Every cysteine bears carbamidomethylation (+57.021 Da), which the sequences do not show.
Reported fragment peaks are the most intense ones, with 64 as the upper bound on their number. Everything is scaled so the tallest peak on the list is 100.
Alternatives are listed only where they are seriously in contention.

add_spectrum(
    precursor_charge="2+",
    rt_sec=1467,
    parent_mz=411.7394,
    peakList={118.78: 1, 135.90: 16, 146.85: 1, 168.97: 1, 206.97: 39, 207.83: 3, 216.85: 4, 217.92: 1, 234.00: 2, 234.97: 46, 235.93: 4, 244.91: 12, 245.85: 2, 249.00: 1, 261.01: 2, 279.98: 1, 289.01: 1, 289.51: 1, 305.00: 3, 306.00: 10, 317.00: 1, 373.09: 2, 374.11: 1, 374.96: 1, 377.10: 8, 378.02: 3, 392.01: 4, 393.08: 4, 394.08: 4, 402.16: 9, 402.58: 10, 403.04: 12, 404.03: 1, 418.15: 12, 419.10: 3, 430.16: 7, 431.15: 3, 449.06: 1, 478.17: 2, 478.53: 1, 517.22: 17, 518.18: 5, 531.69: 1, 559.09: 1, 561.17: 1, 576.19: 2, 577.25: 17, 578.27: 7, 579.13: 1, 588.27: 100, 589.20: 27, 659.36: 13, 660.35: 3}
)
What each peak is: y2 +SK at 234.00; y3 +A at 305.00; y4 +I at 418.15; y5 +V at 517.22; y6 +A at 588.27; y7 +A at 659.36; b2 +YA at 234.97; b3 +A at 306.00; b5 +VI at 518.18; a2 at 206.97; a4 at 377.10; parent-H2O^2+ at 402.58; y4 M+1 at 419.10; y7 M+1 at 660.35
Sequence: YAAVIASK
Estimated confidence: 99%
Explained intensity: 62%

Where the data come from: Origin (species): Rhizobium cf. leguminosarum. Sample conditions: material: whole cell lysate; treatment: sulfoquinovose. enzyme=trypsin. Run on LTQ Orbitrap Elite, fragmented with CID. Expect fragment mass errors of up to 0.5 m/z.